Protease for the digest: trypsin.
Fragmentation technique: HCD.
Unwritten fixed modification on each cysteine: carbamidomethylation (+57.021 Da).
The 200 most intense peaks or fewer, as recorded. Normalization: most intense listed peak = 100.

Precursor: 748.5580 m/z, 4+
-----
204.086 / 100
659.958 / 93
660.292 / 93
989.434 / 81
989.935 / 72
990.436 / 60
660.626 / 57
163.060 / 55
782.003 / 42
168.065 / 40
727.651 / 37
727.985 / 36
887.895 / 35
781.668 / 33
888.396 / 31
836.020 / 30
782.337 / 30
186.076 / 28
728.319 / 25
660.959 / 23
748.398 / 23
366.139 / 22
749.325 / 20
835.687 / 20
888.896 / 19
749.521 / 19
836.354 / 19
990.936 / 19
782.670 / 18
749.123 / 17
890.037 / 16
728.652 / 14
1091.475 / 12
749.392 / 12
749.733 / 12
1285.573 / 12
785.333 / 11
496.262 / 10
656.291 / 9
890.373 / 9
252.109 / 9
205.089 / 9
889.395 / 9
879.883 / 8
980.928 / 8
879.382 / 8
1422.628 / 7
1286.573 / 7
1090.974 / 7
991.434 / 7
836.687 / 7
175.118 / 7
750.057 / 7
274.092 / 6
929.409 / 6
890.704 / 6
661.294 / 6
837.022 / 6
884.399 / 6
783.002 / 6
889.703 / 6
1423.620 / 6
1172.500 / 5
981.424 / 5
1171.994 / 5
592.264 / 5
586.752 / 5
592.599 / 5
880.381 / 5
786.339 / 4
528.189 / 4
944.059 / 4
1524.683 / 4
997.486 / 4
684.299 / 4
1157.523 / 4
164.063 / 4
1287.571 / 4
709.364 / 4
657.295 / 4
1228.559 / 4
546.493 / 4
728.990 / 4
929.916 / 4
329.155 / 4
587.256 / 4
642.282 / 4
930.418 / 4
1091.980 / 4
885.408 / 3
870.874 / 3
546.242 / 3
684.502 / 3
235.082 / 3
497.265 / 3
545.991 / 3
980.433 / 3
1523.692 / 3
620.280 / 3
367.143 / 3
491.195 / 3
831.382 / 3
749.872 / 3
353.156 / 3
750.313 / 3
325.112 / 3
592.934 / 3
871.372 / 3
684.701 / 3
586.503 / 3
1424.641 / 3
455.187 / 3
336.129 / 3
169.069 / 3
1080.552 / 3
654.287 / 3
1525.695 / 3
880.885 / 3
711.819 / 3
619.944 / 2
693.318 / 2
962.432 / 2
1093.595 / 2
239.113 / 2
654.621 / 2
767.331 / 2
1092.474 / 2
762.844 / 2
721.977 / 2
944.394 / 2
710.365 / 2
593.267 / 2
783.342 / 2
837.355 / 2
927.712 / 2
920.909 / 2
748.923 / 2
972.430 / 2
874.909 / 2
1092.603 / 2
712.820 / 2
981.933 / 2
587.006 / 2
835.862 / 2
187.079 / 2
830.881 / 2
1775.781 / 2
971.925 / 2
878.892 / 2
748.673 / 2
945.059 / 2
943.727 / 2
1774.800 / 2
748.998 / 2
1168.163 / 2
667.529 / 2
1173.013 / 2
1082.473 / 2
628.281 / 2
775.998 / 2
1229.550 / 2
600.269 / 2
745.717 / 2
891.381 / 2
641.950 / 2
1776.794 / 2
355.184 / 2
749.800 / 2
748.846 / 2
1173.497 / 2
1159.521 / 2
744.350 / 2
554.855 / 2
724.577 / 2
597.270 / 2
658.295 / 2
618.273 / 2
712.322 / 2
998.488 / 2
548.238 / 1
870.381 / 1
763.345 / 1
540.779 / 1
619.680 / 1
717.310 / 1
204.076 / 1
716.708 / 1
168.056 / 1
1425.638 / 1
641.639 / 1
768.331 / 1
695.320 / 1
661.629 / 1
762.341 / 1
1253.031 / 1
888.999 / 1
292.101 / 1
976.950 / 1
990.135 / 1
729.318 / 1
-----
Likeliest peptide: NHTHGACLVECPSHR plus an N-glycan near 1216 Da; its composition is open
P(correct): 0.90
Precursor neutral mass: 2990.203 Da
Interpreted peaks: y1+ 175.118; y4+ 496.262; y5+ 656.291; y6+ 785.333; y7+ 884.399; y8+ 997.486; y9+ 1157.523; y10+ 1228.559; y11+ 1285.573; y12+ 1422.628; y12++ 711.819; y13+ 1523.692; b2+ 252.109; b3+ 353.156; b6+ 618.273; y6-H2O+ 767.331; b2-NH3+ 235.082; b3-NH3+ 336.129; ox HexNAc-2H2O 168.065; ox HexNAc-H2O 186.076; ox HexNAc 204.086; ox HexHexNAc 366.139; ox Hex2HexNAc 528.189; Y2++++ 545.991; Y3++++ 586.503; Y0+++ 592.264; Y1+++ 659.958; Y5++++ 667.529; Y2+++ 727.651; Y3+++ 781.668; Y4+++ 835.687; Y0++ 887.895; Y5+++ 889.703; Y1++ 989.434; Y2++ 1090.974; Y3++ 1171.994; int HT 239.113; ox HexNAc-2H2O M+1 169.069; ox HexNAc-H2O M+1 187.079; ox HexNAc M+1 205.089; ox HexHexNAc M+1 367.143; y4+ M+1 497.265; Y2++++ M+1 546.242; Y2++++ M+2 546.493; Y3++++ M+1 586.752; Y3++++ M+2 587.006; Y3++++ M+3 587.256; Y0+++ M+1 592.599; Y0+++ M+2 592.934; Y0+++ M+3 593.267; y5+ M+1 657.295; y5+ M+2 658.295; Y1+++ M+1 660.292; Y1+++ M+2 660.626; Y1+++ M+3 660.959; y12++ M+1 712.322; y12++ M+2 712.820; Y2+++ M+1 727.985; Y2+++ M+2 728.319; Y2+++ M+3 728.652; y6-H2O+ M+1 768.331; Y3+++ M+1 782.003; Y3+++ M+2 782.337; Y3+++ M+3 782.670; y6+ M+1 786.339; Y4+++ M+1 836.020; Y4+++ M+2 836.354; Y4+++ M+3 836.687; y7+ M+1 885.408; Y0++ M+1 888.396; Y0++ M+2 888.896; Y0++ M+3 889.395; Y5+++ M+1 890.037; Y5+++ M+2 890.373; Y5+++ M+3 890.704; Y1++ M+1 989.935; Y1++ M+2 990.436; Y1++ M+3 990.936; y8+ M+1 998.488; Y2++ M+1 1091.475; Y2++ M+2 1091.980; Y2++ M+3 1092.474; Y3++ M+1 1172.500; y11+ M+1 1286.573; y11+ M+2 1287.571; y12+ M+1 1423.620; y13+ M+1 1524.683; y13+ M+2 1525.695